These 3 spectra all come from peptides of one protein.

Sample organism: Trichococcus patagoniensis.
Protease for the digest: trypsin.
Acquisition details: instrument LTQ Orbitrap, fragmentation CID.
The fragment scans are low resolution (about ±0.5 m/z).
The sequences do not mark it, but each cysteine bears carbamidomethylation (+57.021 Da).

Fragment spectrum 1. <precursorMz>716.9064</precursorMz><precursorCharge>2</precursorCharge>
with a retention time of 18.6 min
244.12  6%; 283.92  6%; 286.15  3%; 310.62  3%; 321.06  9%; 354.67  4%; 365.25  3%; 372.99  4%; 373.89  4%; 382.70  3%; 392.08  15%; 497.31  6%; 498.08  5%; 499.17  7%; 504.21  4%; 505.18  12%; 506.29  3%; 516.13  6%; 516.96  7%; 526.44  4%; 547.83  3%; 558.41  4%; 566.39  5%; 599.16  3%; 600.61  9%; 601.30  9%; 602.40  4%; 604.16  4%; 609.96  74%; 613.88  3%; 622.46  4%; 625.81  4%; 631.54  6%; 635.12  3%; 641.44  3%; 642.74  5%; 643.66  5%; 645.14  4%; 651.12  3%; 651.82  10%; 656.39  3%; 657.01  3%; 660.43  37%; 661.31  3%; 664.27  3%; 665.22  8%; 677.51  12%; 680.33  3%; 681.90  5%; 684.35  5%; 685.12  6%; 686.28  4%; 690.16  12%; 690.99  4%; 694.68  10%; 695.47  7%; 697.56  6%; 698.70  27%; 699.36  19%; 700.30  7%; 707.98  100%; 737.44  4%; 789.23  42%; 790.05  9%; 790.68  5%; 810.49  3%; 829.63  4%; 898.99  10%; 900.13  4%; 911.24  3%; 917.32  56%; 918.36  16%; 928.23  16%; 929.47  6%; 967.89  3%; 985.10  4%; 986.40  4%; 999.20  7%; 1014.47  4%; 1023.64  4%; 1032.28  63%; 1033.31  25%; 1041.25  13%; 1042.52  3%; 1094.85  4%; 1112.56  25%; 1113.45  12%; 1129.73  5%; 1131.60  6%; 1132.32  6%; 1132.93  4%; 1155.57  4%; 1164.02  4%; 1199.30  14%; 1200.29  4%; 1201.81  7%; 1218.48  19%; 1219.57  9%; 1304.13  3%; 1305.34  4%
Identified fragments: 707.98: prec-H2O++; 609.96: y12++; 1032.28: y10; 917.32: y9; 789.23: y8; 660.43: y13++; 1112.56: b11; 1033.31: y10 iso1; 1218.48: y12; 918.36: y9 iso1; 928.23: b9; 392.08: y4; 1199.30: b12; 1041.25: b10; 505.18: y5; 1113.45: b11 iso1; 600.61: y12-H2O++ or b12++; 321.06: y3; 1219.57: y12 iso1; 790.05: y8 iso1; 516.13: b5; 283.92: b3-H2O; 604.16: y6; 1200.29: b12 iso1; 372.99: a4; 911.24: b9-NH3; 506.29: y5 iso1
Top candidate: LTSVDKANVLASSK
ID confidence: very high

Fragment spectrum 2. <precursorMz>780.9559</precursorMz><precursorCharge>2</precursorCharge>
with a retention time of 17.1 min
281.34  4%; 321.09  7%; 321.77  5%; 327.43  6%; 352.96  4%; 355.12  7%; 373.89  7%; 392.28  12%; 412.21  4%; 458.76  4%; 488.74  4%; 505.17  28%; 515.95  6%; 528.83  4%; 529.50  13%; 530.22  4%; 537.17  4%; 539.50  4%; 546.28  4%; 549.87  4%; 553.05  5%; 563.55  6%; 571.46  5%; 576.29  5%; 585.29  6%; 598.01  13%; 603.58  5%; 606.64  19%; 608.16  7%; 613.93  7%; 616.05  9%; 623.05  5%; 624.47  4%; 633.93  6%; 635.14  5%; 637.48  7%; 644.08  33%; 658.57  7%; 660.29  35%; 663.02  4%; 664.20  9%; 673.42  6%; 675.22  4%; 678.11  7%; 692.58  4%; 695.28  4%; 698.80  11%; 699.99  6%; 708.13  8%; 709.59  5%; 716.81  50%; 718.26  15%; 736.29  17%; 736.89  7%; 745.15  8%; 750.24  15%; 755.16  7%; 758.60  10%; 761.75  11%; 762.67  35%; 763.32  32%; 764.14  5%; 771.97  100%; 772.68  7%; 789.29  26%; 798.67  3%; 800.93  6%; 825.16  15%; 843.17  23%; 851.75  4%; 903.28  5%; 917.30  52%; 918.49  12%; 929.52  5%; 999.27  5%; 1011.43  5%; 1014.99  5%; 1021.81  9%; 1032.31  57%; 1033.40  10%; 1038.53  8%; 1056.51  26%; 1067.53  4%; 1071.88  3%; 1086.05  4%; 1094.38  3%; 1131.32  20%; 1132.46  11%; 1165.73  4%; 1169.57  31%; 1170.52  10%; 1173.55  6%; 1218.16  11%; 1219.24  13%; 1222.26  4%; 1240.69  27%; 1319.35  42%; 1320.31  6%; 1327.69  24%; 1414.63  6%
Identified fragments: 771.97: prec-H2O++; 1032.31: y10; 917.30: y9; 716.81: y14++; 1319.35: y13; 660.29: y13++; 644.08: b6; 1169.57: b11; 505.17: y5; 1240.69: b12; 789.29: y8; 1056.51: b10; 1327.69: b13; 843.17: b8; 1131.32: y11; 718.26: y7; 392.28: y4; 918.49: y9 iso1; 1132.46: y11 iso1; 1033.40: y10 iso1; 1170.52: b11 iso1; 664.20: b13++; 1038.53: b10-H2O; 321.09: y3; 1320.31: y13 iso1; 412.21: b4-H2O
Top candidate: KLTSVDKANVLASSK
ID confidence: very high

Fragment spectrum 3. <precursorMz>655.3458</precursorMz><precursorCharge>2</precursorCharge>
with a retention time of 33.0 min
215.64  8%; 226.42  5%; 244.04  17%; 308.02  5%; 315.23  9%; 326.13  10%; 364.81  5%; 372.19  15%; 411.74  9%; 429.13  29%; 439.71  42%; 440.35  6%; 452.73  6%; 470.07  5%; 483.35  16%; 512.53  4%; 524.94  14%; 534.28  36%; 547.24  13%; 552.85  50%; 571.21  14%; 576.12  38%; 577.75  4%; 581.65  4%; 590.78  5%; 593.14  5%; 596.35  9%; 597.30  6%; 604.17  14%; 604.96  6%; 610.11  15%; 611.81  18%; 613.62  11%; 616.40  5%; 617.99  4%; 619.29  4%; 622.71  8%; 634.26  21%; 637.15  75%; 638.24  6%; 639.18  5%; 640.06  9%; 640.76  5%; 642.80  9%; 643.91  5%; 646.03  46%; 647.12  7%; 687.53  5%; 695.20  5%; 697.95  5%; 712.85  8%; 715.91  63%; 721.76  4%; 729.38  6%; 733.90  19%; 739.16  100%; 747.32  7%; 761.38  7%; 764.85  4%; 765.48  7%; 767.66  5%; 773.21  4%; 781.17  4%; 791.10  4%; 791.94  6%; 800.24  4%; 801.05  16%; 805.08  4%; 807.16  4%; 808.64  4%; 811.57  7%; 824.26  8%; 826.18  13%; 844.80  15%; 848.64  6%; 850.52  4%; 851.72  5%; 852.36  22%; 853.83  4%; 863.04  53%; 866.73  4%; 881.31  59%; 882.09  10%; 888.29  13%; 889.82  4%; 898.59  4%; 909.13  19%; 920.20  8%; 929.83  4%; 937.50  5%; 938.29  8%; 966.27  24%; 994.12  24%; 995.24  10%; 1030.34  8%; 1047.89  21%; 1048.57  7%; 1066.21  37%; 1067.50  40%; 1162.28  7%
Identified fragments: 739.16: y6; 881.31: b8; 646.03: prec-H2O++; 1067.50: y10; 576.12: y5; 1066.21: b10; 534.28: y10++; 429.13: y4; 966.27: y9; 852.36: y7; 909.13: y8; 244.04: y2; 372.19: y3; 571.21: b6; 326.13: b3-H2O; 920.20: b9-H2O; 938.29: b9
Top candidate: ELTGGLYFGQPK
ID confidence: very high

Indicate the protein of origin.
3-isopropylmalate dehydrogenase (leuB, A0A2T5IAW4).

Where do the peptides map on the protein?
ELTGGLYFGQPK (133-144), KLTSVDKANVLASSK (179-193), LTSVDKANVLASSK (180-193).

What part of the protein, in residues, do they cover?
The peptides include 27 of the 348 residues of the protein (8%).